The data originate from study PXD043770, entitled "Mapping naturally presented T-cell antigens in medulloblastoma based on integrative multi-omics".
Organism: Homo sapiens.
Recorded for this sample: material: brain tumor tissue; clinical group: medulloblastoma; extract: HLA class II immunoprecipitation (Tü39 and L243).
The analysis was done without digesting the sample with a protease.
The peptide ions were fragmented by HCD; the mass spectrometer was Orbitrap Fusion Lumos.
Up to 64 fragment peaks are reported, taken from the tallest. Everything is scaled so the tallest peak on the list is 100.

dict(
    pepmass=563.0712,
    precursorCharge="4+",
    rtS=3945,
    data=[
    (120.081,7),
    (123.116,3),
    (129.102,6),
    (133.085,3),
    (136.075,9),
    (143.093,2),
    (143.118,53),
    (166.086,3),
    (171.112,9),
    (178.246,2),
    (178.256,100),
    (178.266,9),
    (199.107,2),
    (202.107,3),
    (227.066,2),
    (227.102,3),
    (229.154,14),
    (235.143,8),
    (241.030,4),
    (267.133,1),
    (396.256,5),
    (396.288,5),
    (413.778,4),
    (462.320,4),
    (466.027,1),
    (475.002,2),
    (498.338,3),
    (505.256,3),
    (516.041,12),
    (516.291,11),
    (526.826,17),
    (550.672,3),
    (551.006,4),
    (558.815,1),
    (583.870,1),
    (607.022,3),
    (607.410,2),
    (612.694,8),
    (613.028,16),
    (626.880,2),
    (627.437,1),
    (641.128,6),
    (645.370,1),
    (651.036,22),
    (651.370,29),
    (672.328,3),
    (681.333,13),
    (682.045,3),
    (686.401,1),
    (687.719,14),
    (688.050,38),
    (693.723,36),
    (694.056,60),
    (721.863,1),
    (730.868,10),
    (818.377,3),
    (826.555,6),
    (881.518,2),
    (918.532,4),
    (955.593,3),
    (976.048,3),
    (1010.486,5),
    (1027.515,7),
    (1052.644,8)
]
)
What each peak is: 229.154 y2, 498.338 y4, 826.555 y7, 413.778 y7^2, 955.593 y8, 1052.644 y9, 526.826 y9^2, 626.880 y11^2, 550.672 y14^3, 918.532 y16^2, 612.694 y16^3, 976.048 y17^2, 651.036 y17^3, 693.723 y18^3, 171.112 b2, 881.518 y15-NH3^2, 143.118 a2, 558.815 precursor-NH3^4, 551.006 y14^3 iso1, 613.028 y16^3 iso1, 651.370 y17^3 iso1, 694.056 y18^3 iso1
Possible peptides: {"GIQDGEQRISLPESLKRIPI": "secure"}
PTMs: none | Molecular formula: C98H169N29O31 | Monoisotopic mass: 2248.2539 Da | Error: +0.8 ppm | Matched intensity: 49% | Bonds covered: 10 of 19 | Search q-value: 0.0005 | From protein: Complement C3 (C3, P01024) | Position in protein: 274-293 | Measured neutral mass: 2248.256 Da